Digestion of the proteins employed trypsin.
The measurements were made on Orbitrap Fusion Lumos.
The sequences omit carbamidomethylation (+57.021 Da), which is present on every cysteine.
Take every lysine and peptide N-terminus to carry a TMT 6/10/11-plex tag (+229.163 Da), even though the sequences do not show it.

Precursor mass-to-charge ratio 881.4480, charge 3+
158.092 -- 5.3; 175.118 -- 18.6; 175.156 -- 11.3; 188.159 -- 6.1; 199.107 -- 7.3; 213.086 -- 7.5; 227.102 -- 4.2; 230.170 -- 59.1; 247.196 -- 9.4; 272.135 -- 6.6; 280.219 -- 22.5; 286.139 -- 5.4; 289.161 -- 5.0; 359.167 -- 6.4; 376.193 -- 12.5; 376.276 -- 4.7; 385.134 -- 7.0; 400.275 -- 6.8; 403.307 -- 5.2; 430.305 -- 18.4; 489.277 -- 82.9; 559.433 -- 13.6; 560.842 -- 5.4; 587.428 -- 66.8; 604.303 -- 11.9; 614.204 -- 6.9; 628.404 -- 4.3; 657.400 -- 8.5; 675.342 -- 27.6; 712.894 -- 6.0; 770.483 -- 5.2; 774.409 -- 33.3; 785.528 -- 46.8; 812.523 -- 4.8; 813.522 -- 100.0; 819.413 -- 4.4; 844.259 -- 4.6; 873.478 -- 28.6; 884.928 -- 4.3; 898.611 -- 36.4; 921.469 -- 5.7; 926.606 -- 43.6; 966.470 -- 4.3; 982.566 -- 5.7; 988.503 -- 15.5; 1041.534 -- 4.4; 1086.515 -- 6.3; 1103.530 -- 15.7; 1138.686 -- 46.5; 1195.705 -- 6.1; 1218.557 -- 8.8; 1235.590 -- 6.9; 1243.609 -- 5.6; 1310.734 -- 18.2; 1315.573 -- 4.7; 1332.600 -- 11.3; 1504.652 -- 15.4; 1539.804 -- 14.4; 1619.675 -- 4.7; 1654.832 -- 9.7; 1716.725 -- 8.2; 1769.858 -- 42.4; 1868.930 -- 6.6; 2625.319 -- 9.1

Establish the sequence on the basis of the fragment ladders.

With a charge of 3+, the precursor at m/z 881.4480 amounts to 2641.322 Da as a neutral molecule.

Beginning at water plus a proton (19.018), read the y ions from the C-terminus:
y1 175.118: +156.100 = R
y2 289.161: +114.043 = N
y3 376.193: +87.032 = S
y4 489.277: +113.084 = L/I
y5 604.303: +115.026 = D
y6 675.342: +71.039 = A
y7 774.409: +99.067 = V
y8 873.478: +99.069 = V
y9 988.503: +115.025 = D
y10 1103.530: +115.027 = D
y11 1218.557: +115.027 = D
y12 1332.600: +114.043 = N
y14 1504.652: +172.052 = maybe D + G; order not shown
y15 1619.675: +115.023 = D
y16 1716.725: +97.050 = P
Step from the final y ion to the whole peptide (MH+): 925.60 = a gap of unknown composition

b ions read from the N-terminal end; the starting point is a proton (1.007):
b1 587.428: +586.421 = K(+229.16) with the terminal +229.16
b3 813.522: +226.094 = maybe E + P; order not shown
b4 926.606: +113.084 = L/I
b6 1138.686: +212.080 = maybe D + P; order not shown
b7 1195.705: +57.019 = G
b8 1310.734: +115.029 = D
b10 1539.804: +229.070 = maybe D + N; order not shown
b11 1654.832: +115.028 = D
b12 1769.858: +115.026 = D
b13 1868.930: +99.072 = V

These singly charged ions give only part of the sequence: K[226.094 Da]LPDGDNDDDVVADLSNR. Read L as L or I.

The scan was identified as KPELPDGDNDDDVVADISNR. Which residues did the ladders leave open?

PE accounts for the 226.094 gap (calc. 226.095).
Whole peptide: calculated 2641.324 Da, measured 2641.322.

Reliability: 99%
Peak assignments:
  175.118 y1
  289.161 y2
  376.193 y3
  489.277 y4
  604.303 y5
  675.342 y6
  774.409 y7
  873.478 y8
  988.503 y9
  1103.530 y10
  1218.557 y11
  1332.600 y12
  1504.652 y14
  1619.675 y15
  1716.725 y16
  587.428 b1
  813.522 b3
  926.606 b4
  1138.686 b6
  1195.705 b7
  1310.734 b8
  712.894 b9 2+
  1539.804 b10
  1654.832 b11
  1769.858 b12
  1868.930 b13
  158.092 y1-NH3
  272.135 y2-NH3
  359.167 y3-NH3
  1086.515 y10-NH3
  1315.573 y12-NH3
  560.842 b6-H2O 2+
  819.413 b11-NH3 2+
  559.433 a1
  785.528 a3
  898.611 a4
  199.107 internal PE-CO
  213.086 internal PD
  227.102 internal PE
  286.139 internal VAD
  385.134 internal PDGD
  614.204 internal PDGDND
  230.170 tag ion